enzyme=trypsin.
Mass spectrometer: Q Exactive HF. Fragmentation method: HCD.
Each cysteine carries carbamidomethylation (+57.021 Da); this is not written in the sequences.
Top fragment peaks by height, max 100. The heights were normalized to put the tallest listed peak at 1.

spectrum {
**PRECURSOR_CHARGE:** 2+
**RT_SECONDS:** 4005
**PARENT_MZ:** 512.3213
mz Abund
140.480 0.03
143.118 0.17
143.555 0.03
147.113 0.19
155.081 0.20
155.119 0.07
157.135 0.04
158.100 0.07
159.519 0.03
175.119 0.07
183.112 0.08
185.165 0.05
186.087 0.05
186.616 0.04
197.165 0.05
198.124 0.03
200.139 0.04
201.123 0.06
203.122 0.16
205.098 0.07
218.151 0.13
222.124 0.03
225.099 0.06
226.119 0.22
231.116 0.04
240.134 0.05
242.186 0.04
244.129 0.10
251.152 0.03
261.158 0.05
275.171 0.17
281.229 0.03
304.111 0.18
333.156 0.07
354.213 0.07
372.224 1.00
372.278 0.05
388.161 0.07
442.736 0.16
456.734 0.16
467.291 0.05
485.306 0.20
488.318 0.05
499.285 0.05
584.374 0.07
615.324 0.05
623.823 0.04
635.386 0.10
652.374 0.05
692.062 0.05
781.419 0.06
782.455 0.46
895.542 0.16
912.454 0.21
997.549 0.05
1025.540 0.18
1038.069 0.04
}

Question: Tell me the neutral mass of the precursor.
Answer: It comes to 1022.628 Da, via (m/z − 1.00728) × 2.

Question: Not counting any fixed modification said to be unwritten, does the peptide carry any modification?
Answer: Nope.

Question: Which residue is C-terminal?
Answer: R = arginine.

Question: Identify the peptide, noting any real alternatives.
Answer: KIFFSLLR
ID confidence: very strong

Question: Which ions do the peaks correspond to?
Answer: 175.12 y1, 488.32 y4, 635.39 y5, 782.46 y6, 895.54 y7, 242.19 b2, 372.22 b3-NH3

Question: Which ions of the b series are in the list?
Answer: b2.